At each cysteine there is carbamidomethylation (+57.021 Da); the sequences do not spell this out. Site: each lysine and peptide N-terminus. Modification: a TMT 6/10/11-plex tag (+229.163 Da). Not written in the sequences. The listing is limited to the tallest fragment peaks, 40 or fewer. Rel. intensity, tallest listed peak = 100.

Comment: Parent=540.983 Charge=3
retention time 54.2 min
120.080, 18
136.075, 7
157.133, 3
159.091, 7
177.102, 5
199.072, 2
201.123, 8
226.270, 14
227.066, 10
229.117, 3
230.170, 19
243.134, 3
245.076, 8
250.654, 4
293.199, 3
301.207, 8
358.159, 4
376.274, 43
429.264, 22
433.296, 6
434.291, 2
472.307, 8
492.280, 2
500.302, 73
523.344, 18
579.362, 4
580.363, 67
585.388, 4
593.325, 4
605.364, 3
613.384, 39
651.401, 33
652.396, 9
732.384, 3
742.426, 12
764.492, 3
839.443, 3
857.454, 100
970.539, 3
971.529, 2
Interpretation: AQALEDLAGFK [about even] / AQAIEDLAGFK [about even]
Precursor neutral mass: 1619.927 Da
Annotated peaks, assuming the first: 857.45 -> b6+ | 500.30 -> b3+ | 580.36 -> y3+ | 376.27 -> y1+ | 613.38 -> b4+ | 651.40 -> y4+ | 429.26 -> b2+ | 230.17 -> intact tag | 523.34 -> y2+ | 120.08 -> imm. F | 742.43 -> b5+ | 227.07 -> internal-ED-H2O | 245.08 -> internal-ED | 301.21 -> b1+ | 201.12 -> internal-DL-CO | 472.31 -> a3+ | 358.16 -> internal-LED | 585.39 -> a4+ | 764.49 -> y5+ | 839.44 -> b6-H2O+ | 243.13 -> internal-LE | 970.54 -> b7+ | 229.12 -> internal-DL

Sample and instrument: The sample comes from Homo sapiens. The sample: strain: SaOS-2; material: osteosarcoma cells; tmt mix: MST4 overexpression and empty vector control, three replicates each. Proteins were digested with trypsin. Instrument and fragmentation method: Orbitrap Fusion, HCD.